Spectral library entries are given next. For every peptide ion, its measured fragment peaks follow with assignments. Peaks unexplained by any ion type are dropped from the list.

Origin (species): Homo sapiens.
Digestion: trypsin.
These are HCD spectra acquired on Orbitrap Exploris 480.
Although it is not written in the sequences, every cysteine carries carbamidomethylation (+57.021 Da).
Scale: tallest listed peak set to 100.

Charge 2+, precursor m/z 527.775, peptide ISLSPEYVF
120.080 84 immonium F
136.075 50 immonium Y
166.086 100 y1
173.128 8 a2
183.113 3 b2-H2O
185.092 3 internal-SP
201.123 13 b2
227.102 21 internal-PE
235.144 8 internal-YV-CO
263.139 6 internal-YV
265.155 15 y2
288.154 4 internal-SLS
296.196 6 b3-H2O
314.135 9 internal-SPE
383.231 3 b4-H2O
390.165 34 internal-PEY
401.240 10 b4
477.195 9 internal-SPEY
489.233 13 internal-PEYV
599.342 3 a6
609.323 6 b6-H2O
627.332 26 b6
654.316 5 y5
762.401 5 a7
772.377 18 b7-H2O
790.387 15 b7
Confidence in the match: 0.98